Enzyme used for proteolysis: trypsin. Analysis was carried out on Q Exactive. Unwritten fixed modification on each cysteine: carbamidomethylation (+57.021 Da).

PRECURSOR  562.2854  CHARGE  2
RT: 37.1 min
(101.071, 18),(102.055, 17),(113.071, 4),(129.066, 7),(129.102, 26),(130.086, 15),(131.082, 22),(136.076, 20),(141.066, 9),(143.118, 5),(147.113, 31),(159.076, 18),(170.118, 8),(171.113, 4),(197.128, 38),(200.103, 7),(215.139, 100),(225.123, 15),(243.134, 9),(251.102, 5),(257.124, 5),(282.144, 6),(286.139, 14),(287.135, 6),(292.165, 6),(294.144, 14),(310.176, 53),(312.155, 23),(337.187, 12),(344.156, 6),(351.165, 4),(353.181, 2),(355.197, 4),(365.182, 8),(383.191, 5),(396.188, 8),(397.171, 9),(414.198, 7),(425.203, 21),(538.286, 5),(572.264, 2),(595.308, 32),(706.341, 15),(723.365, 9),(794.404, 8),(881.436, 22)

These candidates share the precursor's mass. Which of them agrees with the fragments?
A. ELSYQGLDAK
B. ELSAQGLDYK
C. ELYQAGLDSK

Pick B, ELSAQGLDYK.

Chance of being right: 99%
What each peak is:
a2	215.139
y2	310.176
y5	595.308
y1	147.113
y1-H2O	129.102
b3-H2O	312.155
int(SA-CO)	131.082
y8	881.436
y3	425.203
Imm-Y	136.076
Imm-Q	101.071
int(SA)	159.076
a1	102.055
b2-H2O	225.123
y6-NH3	706.341
y1-NH3	130.086
int(GLD)	286.139
b2	243.134
y6	723.365
int(SA-H2O)	141.066
y7	794.404
int(AQ)	200.103
int(QGLD)	414.198
int(SAQ)	287.135
y2-H2O	292.165
int(SAQG)	344.156
int(AQG)	257.124
b4-H2O	383.191
int(GL-CO)	143.118
y4	538.286
int(GL)	171.113
y6-H2O²⁺	353.181